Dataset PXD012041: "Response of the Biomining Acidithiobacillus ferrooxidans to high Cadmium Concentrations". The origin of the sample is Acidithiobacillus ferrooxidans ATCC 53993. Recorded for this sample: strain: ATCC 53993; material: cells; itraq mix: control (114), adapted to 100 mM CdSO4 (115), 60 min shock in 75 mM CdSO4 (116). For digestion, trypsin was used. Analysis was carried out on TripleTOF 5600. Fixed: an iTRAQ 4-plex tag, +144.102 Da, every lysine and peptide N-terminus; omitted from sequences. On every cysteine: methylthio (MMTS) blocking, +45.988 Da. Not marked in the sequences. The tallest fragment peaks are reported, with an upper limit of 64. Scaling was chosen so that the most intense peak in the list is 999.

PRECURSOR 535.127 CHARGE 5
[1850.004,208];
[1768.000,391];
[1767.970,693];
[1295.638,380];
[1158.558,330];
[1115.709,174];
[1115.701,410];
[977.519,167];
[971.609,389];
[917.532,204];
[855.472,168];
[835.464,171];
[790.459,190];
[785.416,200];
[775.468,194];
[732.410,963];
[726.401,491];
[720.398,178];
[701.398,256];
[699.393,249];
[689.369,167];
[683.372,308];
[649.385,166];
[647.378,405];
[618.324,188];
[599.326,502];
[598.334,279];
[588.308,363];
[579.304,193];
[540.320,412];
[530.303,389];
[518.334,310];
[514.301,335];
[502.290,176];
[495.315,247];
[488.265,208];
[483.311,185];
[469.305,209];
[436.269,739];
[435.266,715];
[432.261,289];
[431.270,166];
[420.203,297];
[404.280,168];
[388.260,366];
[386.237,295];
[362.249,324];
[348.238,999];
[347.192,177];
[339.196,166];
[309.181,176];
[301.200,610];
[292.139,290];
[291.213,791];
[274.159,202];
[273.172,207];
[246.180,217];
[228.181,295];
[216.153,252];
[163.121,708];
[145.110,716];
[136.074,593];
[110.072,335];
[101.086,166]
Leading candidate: EAKDLVDGAPKPVKEGVAK
ID confidence: probable
Modifications: only the fixed ones | Elemental formula: C106[13C]15H207N28[15N]5O33 | Share of listed intensity explained: 17% | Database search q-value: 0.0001 | From protein: Large ribosomal subunit protein bL12 (rplL, B5ELX1) | Position in protein: 90-108 | Order taken from the database: E1-D4, L5-D7, G8-K11, P12-K14, G16-V17
Identified fragments: 291.213 = y1, 362.249 = y2, 518.334 = y4, 530.303 = b7²⁺, 647.378 = y5, 732.410 = b4, 1115.701 = y8